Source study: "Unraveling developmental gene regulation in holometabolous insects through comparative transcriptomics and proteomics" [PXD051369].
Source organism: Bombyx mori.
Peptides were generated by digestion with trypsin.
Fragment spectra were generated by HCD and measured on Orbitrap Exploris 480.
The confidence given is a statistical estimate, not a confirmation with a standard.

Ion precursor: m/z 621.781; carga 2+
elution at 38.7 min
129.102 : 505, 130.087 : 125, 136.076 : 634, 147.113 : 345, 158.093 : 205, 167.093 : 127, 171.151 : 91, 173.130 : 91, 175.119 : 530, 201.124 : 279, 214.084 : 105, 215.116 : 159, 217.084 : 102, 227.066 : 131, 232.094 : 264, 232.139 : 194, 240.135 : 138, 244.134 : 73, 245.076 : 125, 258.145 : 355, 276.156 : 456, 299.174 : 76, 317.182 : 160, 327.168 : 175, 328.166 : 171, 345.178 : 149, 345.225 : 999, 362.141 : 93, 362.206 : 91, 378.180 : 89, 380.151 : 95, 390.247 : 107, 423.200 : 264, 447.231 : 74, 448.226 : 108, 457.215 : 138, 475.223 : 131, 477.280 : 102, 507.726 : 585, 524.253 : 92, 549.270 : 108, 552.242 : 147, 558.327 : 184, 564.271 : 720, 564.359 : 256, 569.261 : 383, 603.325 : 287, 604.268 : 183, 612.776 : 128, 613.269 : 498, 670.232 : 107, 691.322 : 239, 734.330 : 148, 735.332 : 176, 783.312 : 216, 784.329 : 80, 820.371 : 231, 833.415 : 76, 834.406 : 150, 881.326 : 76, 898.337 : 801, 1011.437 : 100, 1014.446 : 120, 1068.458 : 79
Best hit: DLH(+57.02)EAC(+57.02)DLGR
Match probability: 90%
Backbone bonds with an ion: 8 of 9
Peak assignments:
129.102 : 505 [none], 130.087 : 125 [none], 136.076 : 634 [none], 147.113 : 345 [none], 158.093 : 205 [y1-NH3], 167.093 : 127 [none], 171.151 : 91 [none], 173.130 : 91 [none], 175.119 : 530 [y1], 201.124 : 279 [a2], 214.084 : 105 [none], 215.116 : 159 [y2-NH3], 217.084 : 102 [none], 227.066 : 131 [none], 232.094 : 264 [none], 232.139 : 194 [y2], 240.135 : 138 [none], 244.134 : 73 [none], 245.076 : 125 [none], 258.145 : 355 [none], 276.156 : 456 [none], 299.174 : 76 [none], 317.182 : 160 [none], 327.168 : 175 [none], 328.166 : 171 [none], 345.178 : 149 [none], 345.225 : 999 [y3], 362.141 : 93 [none], 362.206 : 91 [none], 378.180 : 89 [none], 380.151 : 95 [none], 390.247 : 107 [none], 423.200 : 264 [b3], 447.231 : 74 [none], 448.226 : 108 [none], 457.215 : 138 [none], 475.223 : 131 [none], 477.280 : 102 [none], 507.726 : 585 [y8²⁺], 524.253 : 92 [none], 549.270 : 108 [none], 552.242 : 147 [b4], 558.327 : 184 [none], 564.271 : 720 [y9²⁺], 564.359 : 256 [none], 569.261 : 383 [none], 603.325 : 287 [none], 604.268 : 183 [none], 612.776 : 128 [precursor-H2O²⁺], 613.269 : 498 [precursor-NH3²⁺], 670.232 : 107 [none], 691.322 : 239 [y6], 734.330 : 148 [none], 735.332 : 176 [none], 783.312 : 216 [b6], 784.329 : 80 [none], 820.371 : 231 [y7], 833.415 : 76 [none], 834.406 : 150 [none], 881.326 : 76 [none], 898.337 : 801 [b7], 1011.437 : 100 [b8], 1014.446 : 120 [y8], 1068.458 : 79 [b9]